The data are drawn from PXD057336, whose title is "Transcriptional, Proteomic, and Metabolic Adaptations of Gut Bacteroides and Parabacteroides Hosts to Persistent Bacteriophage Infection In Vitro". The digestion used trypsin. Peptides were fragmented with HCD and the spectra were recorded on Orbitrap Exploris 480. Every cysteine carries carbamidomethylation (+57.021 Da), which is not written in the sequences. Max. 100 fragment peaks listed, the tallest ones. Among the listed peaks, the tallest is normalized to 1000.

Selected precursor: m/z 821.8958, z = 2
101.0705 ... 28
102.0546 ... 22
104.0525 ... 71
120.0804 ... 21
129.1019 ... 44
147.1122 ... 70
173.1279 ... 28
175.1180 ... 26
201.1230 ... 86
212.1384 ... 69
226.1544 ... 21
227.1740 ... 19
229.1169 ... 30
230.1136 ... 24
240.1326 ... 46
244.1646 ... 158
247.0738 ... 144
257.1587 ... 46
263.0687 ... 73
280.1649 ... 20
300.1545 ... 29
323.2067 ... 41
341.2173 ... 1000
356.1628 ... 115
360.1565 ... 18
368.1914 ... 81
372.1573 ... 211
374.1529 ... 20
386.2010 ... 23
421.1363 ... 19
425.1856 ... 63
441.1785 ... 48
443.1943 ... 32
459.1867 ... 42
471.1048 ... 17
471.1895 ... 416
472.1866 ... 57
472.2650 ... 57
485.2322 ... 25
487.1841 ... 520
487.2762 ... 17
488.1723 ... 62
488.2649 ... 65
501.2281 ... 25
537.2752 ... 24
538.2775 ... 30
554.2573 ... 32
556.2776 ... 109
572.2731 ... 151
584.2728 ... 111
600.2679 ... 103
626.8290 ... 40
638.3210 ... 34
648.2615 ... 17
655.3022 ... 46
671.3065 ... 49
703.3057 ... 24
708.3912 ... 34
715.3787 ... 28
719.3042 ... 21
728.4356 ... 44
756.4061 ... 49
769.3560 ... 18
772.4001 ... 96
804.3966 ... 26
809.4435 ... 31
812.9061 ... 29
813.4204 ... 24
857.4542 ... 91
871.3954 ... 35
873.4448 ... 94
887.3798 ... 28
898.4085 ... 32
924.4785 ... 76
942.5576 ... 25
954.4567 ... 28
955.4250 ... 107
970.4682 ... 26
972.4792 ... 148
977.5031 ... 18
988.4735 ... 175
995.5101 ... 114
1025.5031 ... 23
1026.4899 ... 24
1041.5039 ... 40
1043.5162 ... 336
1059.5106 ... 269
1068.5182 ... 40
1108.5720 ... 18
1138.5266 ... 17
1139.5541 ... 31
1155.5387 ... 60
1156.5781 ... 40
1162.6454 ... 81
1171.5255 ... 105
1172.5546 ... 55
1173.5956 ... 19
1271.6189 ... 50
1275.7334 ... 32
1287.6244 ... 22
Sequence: (pyro)-QLM(ox)DIADTGNIMPPK, 99%
Calculated mass: 1641.7742 Da
Explained intensity: 48%
Measured neutral mass: 1641.777 Da
Peak assignments: 341.2173 is y3, 487.1841 is b4, 1043.5162 is y10, 372.1573 is b3, 244.1646 is y2, 572.2731 is a5, 972.4792 is y9, 1171.5255 is b11, 600.2679 is b5, 857.4542 is y8, 201.1230 is int. DI-CO, 263.0687 is int. M(ox)D, 104.0525 is M immonium, 147.1122 is y1, 1271.6189 is y12, 756.4061 is y7, 671.3065 is b6, 129.1019 is y1-H2O, 459.1867 is a4, 323.2067 is y3-H2O, 229.1169 is int. DI, 300.1545 is int. DIA, 101.0705 is Q immonium, 887.3798 is b8, 1026.4899 is y10-NH3, 1025.5031 is y10-H2O, 386.2010 is int. TGNI, 226.1544 is y2-H2O